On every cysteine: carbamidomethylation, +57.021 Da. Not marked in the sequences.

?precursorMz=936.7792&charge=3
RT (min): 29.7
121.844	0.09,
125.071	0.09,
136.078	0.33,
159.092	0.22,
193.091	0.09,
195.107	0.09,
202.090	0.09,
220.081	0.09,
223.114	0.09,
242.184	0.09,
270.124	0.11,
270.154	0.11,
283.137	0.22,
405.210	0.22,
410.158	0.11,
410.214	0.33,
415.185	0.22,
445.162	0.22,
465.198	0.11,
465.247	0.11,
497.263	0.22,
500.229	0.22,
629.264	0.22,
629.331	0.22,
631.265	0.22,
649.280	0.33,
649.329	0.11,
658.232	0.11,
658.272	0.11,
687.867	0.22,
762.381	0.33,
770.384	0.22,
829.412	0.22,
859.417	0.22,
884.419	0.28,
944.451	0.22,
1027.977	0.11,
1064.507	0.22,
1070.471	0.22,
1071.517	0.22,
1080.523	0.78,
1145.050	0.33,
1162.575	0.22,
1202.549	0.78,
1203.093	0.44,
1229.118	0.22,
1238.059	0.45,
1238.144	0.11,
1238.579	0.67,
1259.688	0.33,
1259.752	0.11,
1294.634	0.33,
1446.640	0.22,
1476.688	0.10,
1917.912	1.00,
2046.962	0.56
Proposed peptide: GYIADEIEAEDVEDIYTEAHEKIR 90%
Mods: none | Formula: C122H186N30O46 | Theoretical neutral mass: 2807.3137 Da | Error: +0.7 ppm | Explained intensity: 51% | Bond coverage: 10 of 23 | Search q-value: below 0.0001 | Observed mass: 2807.316 Da
Fragment ions:
136.08: imm Y
242.18: internal KI
405.21: b4
465.20: internal YTEA
631.27: b6-18
649.28: b6
687.87: y11(2+)
762.38: b7
859.42: y14(2+)
944.45: b9-18
1071.52: y18-18(2+)
1080.52: y18(2+)
1145.05: y19(2+)
1202.55: y20(2+)
1238.06: y21(2+)
1259.69: y10
1294.63: y22(2+)
1917.91: y16
2046.96: y17

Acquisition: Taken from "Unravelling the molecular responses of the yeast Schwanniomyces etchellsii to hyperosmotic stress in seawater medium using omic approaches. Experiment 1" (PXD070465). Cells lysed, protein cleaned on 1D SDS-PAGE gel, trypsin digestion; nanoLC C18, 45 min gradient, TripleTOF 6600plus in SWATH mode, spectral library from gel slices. Conditions of this sample: organism: Schwanniomyces etchellsii; strain: CECT 11406; material: yeast cells. Proteolytic enzyme: trypsin. Instrument used: TripleTOF 6600+.